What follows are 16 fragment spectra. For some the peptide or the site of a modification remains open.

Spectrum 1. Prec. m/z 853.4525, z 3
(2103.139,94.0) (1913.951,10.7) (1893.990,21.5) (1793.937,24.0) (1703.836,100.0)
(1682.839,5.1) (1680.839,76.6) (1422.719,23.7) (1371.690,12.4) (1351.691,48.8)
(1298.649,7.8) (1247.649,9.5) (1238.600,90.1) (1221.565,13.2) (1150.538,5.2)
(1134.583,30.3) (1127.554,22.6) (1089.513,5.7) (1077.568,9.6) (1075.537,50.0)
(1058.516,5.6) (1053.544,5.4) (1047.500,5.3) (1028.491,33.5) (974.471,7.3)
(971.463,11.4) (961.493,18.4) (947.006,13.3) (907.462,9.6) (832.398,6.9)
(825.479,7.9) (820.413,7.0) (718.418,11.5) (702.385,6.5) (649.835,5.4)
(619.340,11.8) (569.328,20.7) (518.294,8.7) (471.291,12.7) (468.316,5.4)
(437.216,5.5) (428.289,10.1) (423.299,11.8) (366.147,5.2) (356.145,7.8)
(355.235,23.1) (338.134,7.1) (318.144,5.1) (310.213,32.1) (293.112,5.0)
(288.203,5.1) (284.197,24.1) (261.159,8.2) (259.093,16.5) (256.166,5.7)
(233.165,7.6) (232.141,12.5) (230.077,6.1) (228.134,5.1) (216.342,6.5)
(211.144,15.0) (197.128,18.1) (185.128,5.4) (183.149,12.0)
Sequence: EEPVPIVLPAEDGEKEPVSAPGAVK as its M+1 isotope (0.90)
Formula: C114H185N27O39
Interpreted peaks: 471.291: y5, 825.479: y9, 1680.839: y17, 1793.937: y18, 947.006: y19(2+), 2103.139: y21, 259.093: b2, 356.145: b3, 832.398: y17-NH3(2+), 338.134: b3-H2O, 228.134: int. GAV, 310.213: int. VPI, 423.299: int. PIVL

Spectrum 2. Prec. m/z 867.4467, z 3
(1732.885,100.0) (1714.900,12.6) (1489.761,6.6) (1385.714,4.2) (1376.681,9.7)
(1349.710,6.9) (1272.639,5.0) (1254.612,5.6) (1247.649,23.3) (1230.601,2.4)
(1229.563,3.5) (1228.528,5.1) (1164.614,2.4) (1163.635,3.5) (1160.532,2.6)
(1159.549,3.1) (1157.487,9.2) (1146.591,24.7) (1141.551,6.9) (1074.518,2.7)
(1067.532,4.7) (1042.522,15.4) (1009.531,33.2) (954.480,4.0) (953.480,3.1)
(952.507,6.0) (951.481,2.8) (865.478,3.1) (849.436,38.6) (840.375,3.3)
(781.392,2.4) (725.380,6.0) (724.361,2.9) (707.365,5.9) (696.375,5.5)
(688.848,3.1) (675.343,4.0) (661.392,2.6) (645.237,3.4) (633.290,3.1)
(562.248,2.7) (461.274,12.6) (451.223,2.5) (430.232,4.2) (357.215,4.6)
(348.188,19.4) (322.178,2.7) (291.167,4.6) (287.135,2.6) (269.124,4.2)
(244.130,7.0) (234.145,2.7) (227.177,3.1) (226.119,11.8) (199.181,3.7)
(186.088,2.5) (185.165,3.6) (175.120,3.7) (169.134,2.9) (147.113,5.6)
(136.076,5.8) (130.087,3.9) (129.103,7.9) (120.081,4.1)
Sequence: KC[+57.0215]ADIPIHTPDTPKSSALSGGTESK as its M+3 isotope (0.30); or SRPNPKYQLYLGSNGTSGTSRTSK as its M+1 isotope (0.25)
Interpreted peaks for the leading candidate: 147.113: y1, 234.145: y2, 849.436: y9, 1349.710: y14, 675.343: y14(2+), 781.392: y16(2+), 1067.532: b21(2+), 129.103: y1-H2O, 130.087: y1-NH3, 724.361: y15-NH3(2+), 1146.591: y23-NH3(2+), 1230.601: b11-H2O

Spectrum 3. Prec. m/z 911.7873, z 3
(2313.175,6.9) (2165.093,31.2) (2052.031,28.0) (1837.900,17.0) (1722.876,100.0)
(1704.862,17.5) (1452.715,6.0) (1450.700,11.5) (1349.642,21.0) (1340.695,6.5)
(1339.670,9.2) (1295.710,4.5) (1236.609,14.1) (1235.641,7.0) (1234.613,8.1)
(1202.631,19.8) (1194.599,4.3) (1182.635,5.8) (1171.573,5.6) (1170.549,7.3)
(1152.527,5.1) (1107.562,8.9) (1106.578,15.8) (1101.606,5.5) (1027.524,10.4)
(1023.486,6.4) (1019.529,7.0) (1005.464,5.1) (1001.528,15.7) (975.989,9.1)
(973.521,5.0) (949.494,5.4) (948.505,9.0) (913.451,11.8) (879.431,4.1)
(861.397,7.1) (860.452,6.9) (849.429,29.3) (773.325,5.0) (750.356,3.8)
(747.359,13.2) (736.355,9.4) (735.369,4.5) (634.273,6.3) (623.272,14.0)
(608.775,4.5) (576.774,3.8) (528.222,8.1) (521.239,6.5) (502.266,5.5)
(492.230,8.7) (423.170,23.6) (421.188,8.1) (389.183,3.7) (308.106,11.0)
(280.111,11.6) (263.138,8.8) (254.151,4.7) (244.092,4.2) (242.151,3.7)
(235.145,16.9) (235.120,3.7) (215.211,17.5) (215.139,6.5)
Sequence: PHGTVTAANSSFLTDGASAVLIMSEEK (0.90)
Formula: C117H189N31O42S
Interpreted peaks: 492.230: y4, 623.272: y5, 736.355: y6, 948.505: y8, 1019.529: y9, 1106.578: y10, 1234.613: y12, 1349.642: y13, 1450.700: y14, 879.431: y26(3+), 235.120: b2, 735.369: b8, 849.429: b9, 1023.486: b11, 1170.549: b12, 750.356: b15(2+), 1001.528: y9-H2O, 2052.031: y20-H2O, 1005.464: b11-H2O, 1152.527: b12-H2O, 576.774: b12-H2O(2+), 244.092: int. DGA

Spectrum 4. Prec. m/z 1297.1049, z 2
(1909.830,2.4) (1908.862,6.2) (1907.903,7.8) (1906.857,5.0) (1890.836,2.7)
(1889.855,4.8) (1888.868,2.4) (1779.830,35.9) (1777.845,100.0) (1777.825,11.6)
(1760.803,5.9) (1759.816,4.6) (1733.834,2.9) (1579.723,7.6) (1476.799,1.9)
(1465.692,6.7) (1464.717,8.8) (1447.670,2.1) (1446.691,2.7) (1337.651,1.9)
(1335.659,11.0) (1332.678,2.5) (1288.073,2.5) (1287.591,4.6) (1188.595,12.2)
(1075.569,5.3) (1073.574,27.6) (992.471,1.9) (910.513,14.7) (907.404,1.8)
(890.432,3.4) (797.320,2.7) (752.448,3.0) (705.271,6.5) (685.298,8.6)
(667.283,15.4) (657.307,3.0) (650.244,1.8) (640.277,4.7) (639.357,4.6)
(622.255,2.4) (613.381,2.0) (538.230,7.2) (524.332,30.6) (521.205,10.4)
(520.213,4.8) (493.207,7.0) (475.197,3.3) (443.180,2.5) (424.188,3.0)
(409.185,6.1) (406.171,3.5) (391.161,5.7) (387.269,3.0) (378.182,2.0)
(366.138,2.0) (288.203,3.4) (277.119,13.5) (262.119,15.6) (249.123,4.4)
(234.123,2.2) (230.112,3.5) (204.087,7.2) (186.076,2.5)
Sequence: EFFNFEPTDEFDYGTLDHVIR as its M+2 isotope (0.90)
Formula: C120H163N27O38
Interpreted peaks: 288.203: y2, 387.269: y3, 524.332: y4, 639.357: y5, 752.448: y6, 910.513: y8, 1073.574: y9, 1188.595: y10, 1335.659: y11, 1464.717: y12, 1579.723: y13, 1777.845: y15, 1906.857: y16, 277.119: b2, 424.188: b3, 538.230: b4, 685.298: b5, 1446.691: y12-H2O, 1447.670: y12-NH3, 1759.816: y15-H2O, 1760.803: y15-NH3, 1888.868: y16-H2O, 1889.855: y16-NH3, 406.171: b3-H2O, 520.213: b4-H2O, 521.205: b4-NH3, 667.283: b5-H2O, 797.320: b6-NH3, 249.123: a2, 657.307: a5, 1287.591: parent-NH3(2+), 234.123: int. FN-CO, 262.119: int. FN, 391.161: int. NFE, 409.185: int. FFN, 443.180: int. EPTD, 705.271: int. PTDEFD

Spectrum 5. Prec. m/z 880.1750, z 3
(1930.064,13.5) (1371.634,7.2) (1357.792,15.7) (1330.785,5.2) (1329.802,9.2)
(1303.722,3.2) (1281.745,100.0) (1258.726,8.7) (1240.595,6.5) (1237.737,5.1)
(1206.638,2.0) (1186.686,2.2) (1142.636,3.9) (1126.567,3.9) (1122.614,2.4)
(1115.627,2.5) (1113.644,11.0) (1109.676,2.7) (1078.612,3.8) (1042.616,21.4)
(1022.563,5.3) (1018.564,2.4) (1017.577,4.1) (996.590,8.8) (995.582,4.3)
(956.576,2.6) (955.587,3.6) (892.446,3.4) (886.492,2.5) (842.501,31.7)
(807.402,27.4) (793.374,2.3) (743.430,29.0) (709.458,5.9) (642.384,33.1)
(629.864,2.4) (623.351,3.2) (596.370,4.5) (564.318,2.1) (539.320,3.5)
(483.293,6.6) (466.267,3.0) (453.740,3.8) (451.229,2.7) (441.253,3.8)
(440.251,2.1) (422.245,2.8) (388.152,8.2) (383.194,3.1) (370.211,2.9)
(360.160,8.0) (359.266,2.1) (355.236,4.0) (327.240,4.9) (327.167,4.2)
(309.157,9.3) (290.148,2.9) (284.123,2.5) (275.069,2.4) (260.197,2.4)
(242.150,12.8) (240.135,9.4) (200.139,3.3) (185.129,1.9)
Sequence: no peptide assigned

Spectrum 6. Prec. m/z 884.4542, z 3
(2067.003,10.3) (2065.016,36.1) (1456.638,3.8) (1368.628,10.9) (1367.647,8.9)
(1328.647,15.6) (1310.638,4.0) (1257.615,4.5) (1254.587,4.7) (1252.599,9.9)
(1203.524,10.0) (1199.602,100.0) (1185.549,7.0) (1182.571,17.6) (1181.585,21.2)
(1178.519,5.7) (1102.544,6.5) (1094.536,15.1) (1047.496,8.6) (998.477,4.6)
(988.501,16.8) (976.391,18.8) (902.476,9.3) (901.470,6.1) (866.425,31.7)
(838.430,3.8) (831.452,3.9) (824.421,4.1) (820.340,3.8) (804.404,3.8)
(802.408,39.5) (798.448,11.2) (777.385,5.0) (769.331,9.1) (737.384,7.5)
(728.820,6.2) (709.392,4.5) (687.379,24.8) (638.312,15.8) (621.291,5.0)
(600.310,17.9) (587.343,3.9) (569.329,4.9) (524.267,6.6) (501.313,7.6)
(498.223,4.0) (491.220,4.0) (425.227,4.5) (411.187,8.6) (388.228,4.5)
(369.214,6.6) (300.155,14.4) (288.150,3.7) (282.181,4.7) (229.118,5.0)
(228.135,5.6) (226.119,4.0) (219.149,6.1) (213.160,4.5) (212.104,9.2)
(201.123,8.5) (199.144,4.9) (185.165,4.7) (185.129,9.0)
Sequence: VVTSLSPPTDLNVEPNSVN[+0.9840]GELNVR (0.90)
Formula: C113H187N31O42
Interpreted peaks: 388.228: y3, 501.313: y4, 687.379: y6, 802.408: y7, 901.470: y8, 988.501: y9, 1102.544: y10, 1199.602: y11, 600.310: y11(2+), 1328.647: y12, 2065.016: y19, 199.144: b2, 587.343: b6, 1181.585: y11-H2O, 1182.571: y11-NH3, 1310.638: y12-H2O, 282.181: b3-H2O, 369.214: b4-H2O, 569.329: b6-H2O, 201.123: int. VT, 212.104: int. PN, 228.135: int. LN, 229.118: int. DL, 300.155: int. GEL, 411.187: int. PPTD, 638.312: int. PPTDLN

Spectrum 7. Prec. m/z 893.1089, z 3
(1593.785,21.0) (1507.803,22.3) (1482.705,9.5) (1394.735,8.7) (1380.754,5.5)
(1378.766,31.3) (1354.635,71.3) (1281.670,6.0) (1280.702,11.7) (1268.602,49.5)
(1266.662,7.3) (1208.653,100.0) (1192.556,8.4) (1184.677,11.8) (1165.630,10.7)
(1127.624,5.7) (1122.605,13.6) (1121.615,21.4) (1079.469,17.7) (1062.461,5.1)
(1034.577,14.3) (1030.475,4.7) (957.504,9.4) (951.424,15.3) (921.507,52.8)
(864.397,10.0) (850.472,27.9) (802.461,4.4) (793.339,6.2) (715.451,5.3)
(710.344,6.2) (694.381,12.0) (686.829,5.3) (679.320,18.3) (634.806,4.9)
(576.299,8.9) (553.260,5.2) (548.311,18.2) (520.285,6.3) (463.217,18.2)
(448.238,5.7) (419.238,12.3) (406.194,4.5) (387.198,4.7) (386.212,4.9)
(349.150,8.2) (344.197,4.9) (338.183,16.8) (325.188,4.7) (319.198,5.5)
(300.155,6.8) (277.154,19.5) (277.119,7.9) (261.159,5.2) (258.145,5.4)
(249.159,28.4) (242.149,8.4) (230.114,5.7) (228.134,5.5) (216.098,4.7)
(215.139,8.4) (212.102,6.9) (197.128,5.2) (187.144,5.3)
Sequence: GAVDNLC[+57.0215]QTALQTLIQSADPGADYR (0.90)
Formula: C112H181N33O41S
Interpreted peaks: 338.183: y2, 793.339: y7, 864.397: y8, 951.424: y9, 1079.469: y10, 1192.556: y11, 228.134: b3, 1030.475: b10, 1062.461: y10-NH3, 553.260: b6-NH3, 1354.635: b13-H2O

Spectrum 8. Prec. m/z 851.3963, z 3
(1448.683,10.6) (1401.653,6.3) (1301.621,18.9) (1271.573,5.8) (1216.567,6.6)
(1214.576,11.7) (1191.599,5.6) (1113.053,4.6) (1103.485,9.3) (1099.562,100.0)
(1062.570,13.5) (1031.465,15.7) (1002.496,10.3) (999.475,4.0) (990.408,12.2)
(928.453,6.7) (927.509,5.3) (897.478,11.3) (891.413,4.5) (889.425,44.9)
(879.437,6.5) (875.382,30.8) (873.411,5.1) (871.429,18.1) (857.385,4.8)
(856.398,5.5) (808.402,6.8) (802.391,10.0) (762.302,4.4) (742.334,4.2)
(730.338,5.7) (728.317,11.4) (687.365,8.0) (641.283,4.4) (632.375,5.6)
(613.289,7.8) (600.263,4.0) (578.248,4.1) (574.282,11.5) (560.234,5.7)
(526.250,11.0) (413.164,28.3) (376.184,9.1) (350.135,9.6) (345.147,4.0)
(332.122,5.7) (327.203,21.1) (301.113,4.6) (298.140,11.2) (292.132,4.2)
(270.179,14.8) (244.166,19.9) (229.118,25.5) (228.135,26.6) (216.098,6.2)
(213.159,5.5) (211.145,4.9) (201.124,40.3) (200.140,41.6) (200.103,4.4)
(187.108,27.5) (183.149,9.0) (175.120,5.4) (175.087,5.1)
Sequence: DIFSDPAEDIFSDPLSDINSEPK as its M+1 isotope (0.99)
Formula: C112H167N25O43
Interpreted peaks: 244.166: y2, 187.108: y3(2+), 574.282: y5, 687.365: y6, 802.391: y7, 889.425: y8, 1002.496: y9, 1099.562: y10, 1214.576: y11, 1301.621: y12, 1448.683: y13, 229.118: b2, 376.184: b3, 578.248: b5, 875.382: b8, 990.408: b9, 1103.485: b10, 871.429: y8-H2O, 560.234: b5-H2O, 728.317: b7-H2O, 201.124: a2, 183.149: int. PL-CO, 200.140: int. IN-CO, 211.145: int. PL, 228.135: int. IN, 298.140: int. PAE, 332.122: int. FSD-H2O, 350.135: int. FSD, 413.164: int. DPAE, 526.250: int. PAEDI

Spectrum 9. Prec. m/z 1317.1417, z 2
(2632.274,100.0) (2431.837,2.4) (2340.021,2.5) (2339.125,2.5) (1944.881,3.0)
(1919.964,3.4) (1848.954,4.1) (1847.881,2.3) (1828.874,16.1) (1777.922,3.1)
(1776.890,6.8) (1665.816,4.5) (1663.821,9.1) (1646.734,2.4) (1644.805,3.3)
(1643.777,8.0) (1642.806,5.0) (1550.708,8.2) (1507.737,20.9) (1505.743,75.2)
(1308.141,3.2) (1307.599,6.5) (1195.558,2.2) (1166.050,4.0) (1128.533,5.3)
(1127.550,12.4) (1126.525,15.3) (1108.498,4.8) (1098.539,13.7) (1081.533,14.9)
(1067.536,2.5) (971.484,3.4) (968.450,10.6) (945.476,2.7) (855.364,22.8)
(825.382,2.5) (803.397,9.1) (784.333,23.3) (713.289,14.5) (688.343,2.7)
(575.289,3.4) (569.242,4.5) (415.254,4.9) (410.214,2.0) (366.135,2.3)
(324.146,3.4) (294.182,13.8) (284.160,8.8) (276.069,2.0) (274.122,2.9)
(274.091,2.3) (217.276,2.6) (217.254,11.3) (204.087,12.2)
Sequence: STILC[+57.0215]LDWHPNNVLLAAGSC[+57.0215]DFK as its M+2 isotope (0.99)
Formula: C116H179N31O35S2
Interpreted peaks: 294.182: y2, 569.242: y4, 713.289: y6, 784.333: y7, 855.364: y8, 968.450: y9, 1081.533: y10, 1505.743: y14, 1642.806: y15, 1828.874: y16, 415.254: b4, 575.289: b5, 803.397: b7, 1126.525: b9, 1663.821: b14, 1776.890: b15, 284.160: b3-H2O, 1098.539: a9, 274.122: int. LC[+57.0215], 324.146: int. WH

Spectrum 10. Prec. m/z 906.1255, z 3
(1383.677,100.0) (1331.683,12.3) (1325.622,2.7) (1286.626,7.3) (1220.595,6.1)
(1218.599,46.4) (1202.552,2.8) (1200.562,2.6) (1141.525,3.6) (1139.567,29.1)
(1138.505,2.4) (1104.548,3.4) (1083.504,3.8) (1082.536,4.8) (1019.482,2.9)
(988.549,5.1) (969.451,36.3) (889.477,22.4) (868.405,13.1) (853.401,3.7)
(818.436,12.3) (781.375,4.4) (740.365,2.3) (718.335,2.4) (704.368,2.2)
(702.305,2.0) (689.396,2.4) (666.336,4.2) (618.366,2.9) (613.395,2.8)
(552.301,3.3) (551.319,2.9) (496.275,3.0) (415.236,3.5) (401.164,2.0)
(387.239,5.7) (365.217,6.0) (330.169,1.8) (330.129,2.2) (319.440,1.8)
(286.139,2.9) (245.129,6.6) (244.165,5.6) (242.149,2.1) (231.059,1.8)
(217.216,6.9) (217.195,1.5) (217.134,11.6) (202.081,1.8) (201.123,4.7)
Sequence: SIYM[+15.9949]KGFPLETTLDDVKEWLADK as its M+1 isotope (0.75); or SIYMKGFP[+15.9949]LETTLDDVKEWLADK as its M+1 isotope (0.10)
Interpreted peaks for the leading candidate: 889.477: y7, 988.549: y8, 1218.599: y10, 1331.683: y11, 201.123: b2, 330.129: int. DDV, 415.236: int. GFPL

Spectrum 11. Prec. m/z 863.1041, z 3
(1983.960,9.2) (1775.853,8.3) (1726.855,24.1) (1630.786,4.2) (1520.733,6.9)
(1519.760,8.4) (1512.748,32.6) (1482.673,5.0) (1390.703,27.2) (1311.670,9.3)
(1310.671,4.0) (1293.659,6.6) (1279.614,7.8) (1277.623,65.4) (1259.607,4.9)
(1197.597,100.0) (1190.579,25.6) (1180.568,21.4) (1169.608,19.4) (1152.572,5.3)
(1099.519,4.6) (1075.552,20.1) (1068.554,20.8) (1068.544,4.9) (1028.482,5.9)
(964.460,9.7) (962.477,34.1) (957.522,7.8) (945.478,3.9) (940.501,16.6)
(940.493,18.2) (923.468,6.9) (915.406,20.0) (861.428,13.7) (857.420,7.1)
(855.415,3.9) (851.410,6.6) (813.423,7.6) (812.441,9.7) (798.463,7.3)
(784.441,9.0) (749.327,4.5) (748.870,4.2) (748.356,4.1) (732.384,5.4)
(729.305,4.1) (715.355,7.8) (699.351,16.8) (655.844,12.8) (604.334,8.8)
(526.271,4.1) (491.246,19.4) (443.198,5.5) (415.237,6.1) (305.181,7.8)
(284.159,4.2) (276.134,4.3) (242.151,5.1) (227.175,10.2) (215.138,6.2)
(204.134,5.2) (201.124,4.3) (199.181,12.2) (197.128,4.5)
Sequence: RENK[+57.0215]NLQQEISDLTEQLGETGK (0.25); or RENK[+57.0215]NLQQEISDLTEQIGETGK (0.25); or [+57.0215]-RENKNLQQEISDLTEQLGETGK (0.15)
Interpreted peaks for the leading candidate: 204.134: y2, 305.181: y3, 491.246: y5, 604.334: y6, 732.384: y7, 861.428: y8, 962.477: y9, 1075.552: y10, 1190.579: y11, 1277.623: y12, 1390.703: y13, 1519.760: y14, 1775.853: y16, 699.351: b5, 812.441: b6, 940.493: b7, 1068.554: b8, 1197.597: b9, 1310.671: b10, 655.844: b10(2+), 1512.748: b12, 813.423: b13(2+), 1726.855: b14, 1983.960: b16, 715.355: y7-NH3, 1259.607: y12-H2O, 1630.786: y15-NH3, 284.159: b4-H2O(2+), 923.468: b7-NH3, 526.271: b8-NH3(2+), 1180.568: b9-NH3, 1293.659: b10-NH3, 748.356: b12-NH3(2+), 855.415: b14-NH3(2+), 1068.544: b18-H2O(2+), 784.441: a6, 857.420: parent-NH3(3+), 197.128: int. LT-H2O, 201.124: int. IS, 215.138: int. LT, 242.151: int. LQ

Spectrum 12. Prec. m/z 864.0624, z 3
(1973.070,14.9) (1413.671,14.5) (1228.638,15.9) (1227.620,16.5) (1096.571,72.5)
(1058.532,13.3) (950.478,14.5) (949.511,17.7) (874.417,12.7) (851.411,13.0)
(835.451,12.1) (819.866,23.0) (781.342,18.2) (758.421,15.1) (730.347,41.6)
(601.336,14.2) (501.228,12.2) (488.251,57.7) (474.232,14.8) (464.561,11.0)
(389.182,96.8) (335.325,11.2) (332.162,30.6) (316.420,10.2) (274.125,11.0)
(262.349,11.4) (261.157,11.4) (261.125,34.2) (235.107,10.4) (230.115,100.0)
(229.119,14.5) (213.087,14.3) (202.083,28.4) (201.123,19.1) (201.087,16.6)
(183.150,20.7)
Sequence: unknown

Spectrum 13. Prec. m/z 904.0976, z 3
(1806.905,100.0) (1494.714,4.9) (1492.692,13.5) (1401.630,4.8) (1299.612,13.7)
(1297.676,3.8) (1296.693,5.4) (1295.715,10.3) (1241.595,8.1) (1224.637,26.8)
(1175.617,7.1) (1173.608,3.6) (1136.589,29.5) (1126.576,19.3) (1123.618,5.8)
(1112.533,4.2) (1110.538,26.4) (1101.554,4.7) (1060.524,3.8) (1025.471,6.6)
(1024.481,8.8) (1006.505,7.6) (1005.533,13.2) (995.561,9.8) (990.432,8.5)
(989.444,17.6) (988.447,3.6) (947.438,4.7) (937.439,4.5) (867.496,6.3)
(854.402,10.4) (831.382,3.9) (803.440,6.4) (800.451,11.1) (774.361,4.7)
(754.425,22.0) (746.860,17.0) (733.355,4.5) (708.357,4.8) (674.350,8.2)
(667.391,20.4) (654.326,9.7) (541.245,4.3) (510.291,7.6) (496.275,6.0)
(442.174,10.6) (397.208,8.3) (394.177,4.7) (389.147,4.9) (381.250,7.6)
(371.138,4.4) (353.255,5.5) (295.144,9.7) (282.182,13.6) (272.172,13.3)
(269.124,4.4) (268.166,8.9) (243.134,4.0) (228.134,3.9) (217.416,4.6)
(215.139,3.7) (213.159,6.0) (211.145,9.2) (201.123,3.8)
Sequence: no confident match

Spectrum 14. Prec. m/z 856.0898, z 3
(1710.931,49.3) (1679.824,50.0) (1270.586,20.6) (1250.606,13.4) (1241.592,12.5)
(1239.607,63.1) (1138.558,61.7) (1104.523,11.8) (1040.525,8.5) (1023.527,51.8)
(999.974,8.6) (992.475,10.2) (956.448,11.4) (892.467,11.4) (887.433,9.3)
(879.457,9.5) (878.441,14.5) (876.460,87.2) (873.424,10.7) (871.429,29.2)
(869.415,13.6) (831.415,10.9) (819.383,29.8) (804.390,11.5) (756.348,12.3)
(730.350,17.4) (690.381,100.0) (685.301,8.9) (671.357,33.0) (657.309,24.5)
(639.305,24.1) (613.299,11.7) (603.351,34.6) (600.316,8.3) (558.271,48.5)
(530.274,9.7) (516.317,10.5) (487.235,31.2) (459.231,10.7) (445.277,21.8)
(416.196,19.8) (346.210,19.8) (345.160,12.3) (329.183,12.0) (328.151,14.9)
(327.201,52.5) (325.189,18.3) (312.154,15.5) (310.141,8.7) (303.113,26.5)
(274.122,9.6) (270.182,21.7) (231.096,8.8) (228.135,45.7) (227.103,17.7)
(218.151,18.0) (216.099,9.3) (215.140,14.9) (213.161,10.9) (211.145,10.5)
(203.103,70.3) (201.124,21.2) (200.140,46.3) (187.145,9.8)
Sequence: AAC[+57.0215]LAALSEPETLTDFWSSAVQAK (0.99)
Formula: C113H176N28O38S
Interpreted peaks: 218.151: y2, 346.210: y3, 445.277: y4, 516.317: y5, 603.351: y6, 690.381: y7, 876.460: y8, 1023.527: y9, 1138.558: y10, 1239.607: y11, 1679.824: y15, 1040.525: y19(2+), 303.113: b3, 416.196: b4, 487.235: b5, 558.271: b6, 671.357: b7, 887.433: b9, 200.140: y2-H2O, 201.124: y2-NH3, 329.183: y3-NH3, 831.415: y15-H2O(2+), 869.415: b9-H2O, 530.274: a6, 187.145: int. TL-CO, 215.140: int. TL, 227.103: int. EP, 228.135: int. VQ, 274.122: int. C[+57.0215]L, 310.141: int. PET-H2O, 328.151: int. PET, 345.160: int. AC[+57.0215]L, 657.309: int. PETLTD

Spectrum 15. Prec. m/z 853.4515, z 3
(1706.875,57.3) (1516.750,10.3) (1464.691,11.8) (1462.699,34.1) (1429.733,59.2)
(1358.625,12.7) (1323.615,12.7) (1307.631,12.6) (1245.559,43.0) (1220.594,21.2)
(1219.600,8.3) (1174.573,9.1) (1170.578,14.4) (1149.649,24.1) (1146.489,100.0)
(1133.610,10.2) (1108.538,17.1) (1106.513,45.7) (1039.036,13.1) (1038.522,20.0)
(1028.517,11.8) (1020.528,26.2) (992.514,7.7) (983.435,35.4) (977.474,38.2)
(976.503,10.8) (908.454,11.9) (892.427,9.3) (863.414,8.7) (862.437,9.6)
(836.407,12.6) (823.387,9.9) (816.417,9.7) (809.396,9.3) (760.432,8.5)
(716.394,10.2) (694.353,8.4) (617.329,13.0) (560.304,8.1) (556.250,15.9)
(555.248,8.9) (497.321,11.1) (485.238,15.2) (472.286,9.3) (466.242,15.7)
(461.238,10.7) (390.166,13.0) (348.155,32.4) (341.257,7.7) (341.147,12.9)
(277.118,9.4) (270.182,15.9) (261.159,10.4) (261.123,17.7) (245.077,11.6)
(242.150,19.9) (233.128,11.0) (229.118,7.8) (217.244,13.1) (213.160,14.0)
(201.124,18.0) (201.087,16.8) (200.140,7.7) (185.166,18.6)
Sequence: LVGVNPYSVLSPQDITN[+0.9840]KWEAVK (0.75)
Interpreted peaks: 760.432: y6, 976.503: y8, 1429.733: y12, 1516.750: y13, 1038.522: y18(2+), 213.160: b2, 270.182: b3, 185.166: a2

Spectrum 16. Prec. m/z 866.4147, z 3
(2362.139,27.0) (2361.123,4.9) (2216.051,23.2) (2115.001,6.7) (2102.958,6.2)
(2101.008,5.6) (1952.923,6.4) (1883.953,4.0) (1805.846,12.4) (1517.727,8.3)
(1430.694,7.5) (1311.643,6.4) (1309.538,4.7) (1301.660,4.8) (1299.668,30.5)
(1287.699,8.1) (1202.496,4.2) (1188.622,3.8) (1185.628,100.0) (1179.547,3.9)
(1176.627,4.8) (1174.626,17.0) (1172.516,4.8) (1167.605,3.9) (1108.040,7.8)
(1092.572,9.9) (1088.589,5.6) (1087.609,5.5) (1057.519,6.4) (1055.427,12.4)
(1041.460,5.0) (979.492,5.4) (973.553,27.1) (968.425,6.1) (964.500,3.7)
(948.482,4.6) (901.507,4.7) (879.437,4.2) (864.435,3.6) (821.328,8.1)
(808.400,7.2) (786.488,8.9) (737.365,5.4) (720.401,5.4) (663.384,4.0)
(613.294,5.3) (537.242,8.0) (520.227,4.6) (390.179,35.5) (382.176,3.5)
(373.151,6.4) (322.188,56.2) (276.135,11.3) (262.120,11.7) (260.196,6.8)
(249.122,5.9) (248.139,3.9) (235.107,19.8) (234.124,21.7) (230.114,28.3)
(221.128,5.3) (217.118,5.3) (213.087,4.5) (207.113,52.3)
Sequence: SFFTDDDKTDHLSWDWNLLIK as its M+1 isotope (0.99)
Formula: C120H170N28O37
Interpreted peaks: 260.196: y2, 786.488: y6, 901.507: y7, 1087.609: y8, 1174.626: y9, 1287.699: y10, 1883.953: y15, 1057.519: y17(2+), 1108.040: y18(2+), 2362.139: y19, 235.107: b2, 382.176: b3, 1309.538: b11, 520.227: b9-H2O(2+), 207.113: a2

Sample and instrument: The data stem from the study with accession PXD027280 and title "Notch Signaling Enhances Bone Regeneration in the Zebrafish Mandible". The origin of the sample is Danio rerio. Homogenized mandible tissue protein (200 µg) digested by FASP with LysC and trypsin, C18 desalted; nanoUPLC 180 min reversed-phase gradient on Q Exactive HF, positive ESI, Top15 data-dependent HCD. Peptides were generated by digestion with trypsin. MS used: Q Exactive HF. Fragments with a clear isotope pattern were recalculated as singly charged ions.